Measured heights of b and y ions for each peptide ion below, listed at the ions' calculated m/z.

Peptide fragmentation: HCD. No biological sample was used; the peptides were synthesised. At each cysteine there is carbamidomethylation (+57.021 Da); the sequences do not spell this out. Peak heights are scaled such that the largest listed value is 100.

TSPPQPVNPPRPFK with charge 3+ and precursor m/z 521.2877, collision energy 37
147.113 (15) "y1", 189.087 (24) "b2", 371.224 (29) "y6^2", 391.234 (5) "y3", 428.245 (10) "y7^2", 526.306 (46) "y9^2"
547.335 (4) "y4", 638.862 (10) "y11^2", 644.388 (44) "y5", 687.388 (30) "y12^2", 741.441 (100) "y6", 855.484 (53) "y7"
954.552 (11) "y8", 1051.605 (96) "y9", 1179.663 (6) "y10"

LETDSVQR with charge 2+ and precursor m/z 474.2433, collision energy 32
175.119 (7) "y1", 243.134 (24) "b2", 303.178 (8) "y2", 344.182 (2) "b3", 402.246 (7) "y3", 489.278 (35) "y4"
604.305 (19) "y5", 705.353 (100) "y6", 834.395 (28) "y7"

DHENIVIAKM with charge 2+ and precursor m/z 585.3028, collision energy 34
150.058 (10) "y1", 253.093 (98) "b2", 278.153 (73) "y2", 349.190 (37) "y3", 354.669 (8) "b6^2", 382.136 (37) "b3"
411.211 (2) "b7^2", 462.274 (17) "y4", 496.179 (55) "b4", 510.777 (4) "b9^2", 527.789 (9) "y9^2", 561.343 (8) "y5"
609.263 (100) "b5", 674.427 (3) "y6", 708.331 (87) "b6", 788.470 (6) "y7", 821.415 (32) "b7", 892.452 (19) "b8"
917.512 (12) "y8"

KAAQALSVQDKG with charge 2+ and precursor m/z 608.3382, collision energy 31
200.139 (33) "b2", 204.134 (70) "y2", 319.161 (73) "y3", 447.220 (37) "y4", 470.272 (20) "b5", 583.356 (50) "b6"
633.320 (80) "y6", 670.388 (30) "b7", 746.404 (53) "y7", 769.457 (63) "b8", 817.441 (77) "y8", 897.515 (73) "b9"
945.500 (33) "y9", 1012.542 (90) "b10", 1016.537 (100) "y10", 1087.574 (63) "y11"

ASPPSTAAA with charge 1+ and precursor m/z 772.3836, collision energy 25
440.214 (1) "b5", 517.262 (2) "y6", 541.262 (4) "b6", 612.299 (16) "b7", 614.314 (100) "y7", 683.336 (15) "b8"

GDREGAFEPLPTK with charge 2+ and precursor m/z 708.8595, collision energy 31
147.113 (16) "y1", 248.160 (11) "y2", 329.157 (3) "b3", 345.213 (100) "y3", 431.688 (4) "b8^2", 458.199 (2) "b4"
458.297 (3) "y4", 480.215 (13) "b9^2", 536.757 (2) "b10^2", 555.350 (23) "y5", 585.283 (1) "b11^2", 586.258 (2) "b6"
622.835 (9) "y11^2", 684.393 (2) "y6", 733.326 (7) "b7", 831.461 (2) "y7", 862.369 (46) "b8", 959.422 (4) "b9"
1072.506 (80) "b10", 1088.562 (2) "y10", 1270.606 (4) "b12"

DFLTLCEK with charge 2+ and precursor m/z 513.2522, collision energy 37
147.113 (13) "y1", 263.103 (64) "b2", 276.155 (24) "y2", 376.187 (4) "b3", 436.186 (100) "y3", 477.234 (1) "b4"
549.270 (51) "y4", 650.318 (90) "y5", 763.402 (59) "y6"

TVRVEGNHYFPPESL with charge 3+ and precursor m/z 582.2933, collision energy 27
110.071 (6) "imm(H)", 132.102 (56) "y1", 201.123 (14) "b2", 219.134 (100) "y2", 447.233 (19) "b8^2", 528.765 (28) "b9^2"
542.282 (11) "y5", 602.299 (97) "b10^2", 650.825 (28) "b11^2", 699.352 (6) "b12^2", 756.400 (6) "b7", 763.873 (61) "b13^2"
807.389 (22) "b14^2", 822.412 (6) "y14^2", 893.459 (6) "b8", 1056.522 (8) "b9", 1203.591 (64) "b10"

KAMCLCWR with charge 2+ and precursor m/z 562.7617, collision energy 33
175.119 (15) "y1", 200.139 (10) "b2", 331.180 (5) "b3", 361.198 (6) "y2", 397.675 (2) "y5^2", 463.196 (3) "y6^2"
491.210 (1) "b4", 521.229 (19) "y3", 604.295 (2) "b5", 634.313 (23) "y4", 764.325 (2) "b6", 794.344 (50) "y5"
925.384 (88) "y6", 996.421 (100) "y7"

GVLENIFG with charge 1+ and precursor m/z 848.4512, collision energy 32
157.097 (21) "b2", 223.108 (26) "y2", 270.181 (100) "b3", 399.224 (33) "b4", 513.267 (58) "b5", 626.351 (79) "b6"

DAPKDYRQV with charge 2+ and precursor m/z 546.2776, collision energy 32
187.071 (4) "b2", 402.246 (2) "y3", 404.719 (9) "y6^2", 423.709 (2) "b7^2", 453.246 (100) "y7^2", 487.738 (2) "b8^2"
488.764 (17) "y8^2", 527.246 (4) "b5", 565.309 (23) "y4", 680.336 (34) "y5", 808.431 (17) "y6", 905.484 (17) "y7"